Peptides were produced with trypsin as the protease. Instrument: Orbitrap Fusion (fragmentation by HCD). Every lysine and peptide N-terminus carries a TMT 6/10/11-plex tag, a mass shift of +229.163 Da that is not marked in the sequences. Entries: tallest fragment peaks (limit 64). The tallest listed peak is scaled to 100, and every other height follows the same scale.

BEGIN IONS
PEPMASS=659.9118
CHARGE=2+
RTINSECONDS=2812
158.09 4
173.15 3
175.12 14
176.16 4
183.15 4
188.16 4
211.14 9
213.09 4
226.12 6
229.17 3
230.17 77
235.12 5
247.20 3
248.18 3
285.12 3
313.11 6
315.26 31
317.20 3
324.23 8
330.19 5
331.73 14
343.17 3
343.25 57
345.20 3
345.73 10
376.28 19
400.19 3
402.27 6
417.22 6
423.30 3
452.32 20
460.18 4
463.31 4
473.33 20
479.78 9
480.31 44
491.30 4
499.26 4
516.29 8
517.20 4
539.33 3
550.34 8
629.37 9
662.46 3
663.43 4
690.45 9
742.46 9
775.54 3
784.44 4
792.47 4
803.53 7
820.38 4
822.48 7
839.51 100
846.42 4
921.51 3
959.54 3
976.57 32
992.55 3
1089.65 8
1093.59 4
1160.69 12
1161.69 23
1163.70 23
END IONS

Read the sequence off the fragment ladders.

Precursor m/z 659.9118, charge 2+, neutral mass 1317.809 Da.

y ladder from the C-terminus, baseline water + proton = 19.018:
y1 175.12: +156.10 = R
y? 417.22: +242.10 = perhaps N + Q (order unknown)
y? 516.29: +99.07 = V
y? 629.37: +113.08 = L/I
y? 742.46: +113.09 = L/I
y? 839.51: +97.05 = P
y? 976.57: +137.06 = H
Final y -> MH+: 342.25 = L/I with the terminal +229.16

The b-ion series, read from the N-terminus, with a start of 1.007 (one proton):
b1 343.25: +342.24 = L/I with the terminal +229.16
b2 480.31: +137.06 = H
b4 690.45: +210.14 = perhaps L/I + P (order unknown)
b5 803.53: +113.08 = L/I

Combined: LHPLLV<242.10>R. These steps give only the mass of each gap. Each L may be isoleucine.

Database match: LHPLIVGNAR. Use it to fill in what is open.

- GNA: calculated 242.102, observed 242.10
Total: 1317.808 Da calculated, 1317.809 Da from the precursor.

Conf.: 99%
Explained peaks: y1 (175.12), y4 (417.22), y5 (516.29), y6 (629.37), y7 (742.46), y8 (839.51), y9 (976.57), b1 (343.25), b2 (480.31), b4 (690.45), b5 (803.53), b5^2 (402.27), y1-NH3 (158.09), y3-NH3 (343.17), y4-NH3 (400.19), y5-NH3 (499.26), y8-NH3 (822.48), y9-NH3 (959.54), a1 (315.26), a2 (452.32), a4 (662.46), a5 (775.54), internal PL-CO (183.15), internal PL (211.14), internal HP (235.12), internal PLI (324.23), internal PLIV (423.30), whole tag (230.17)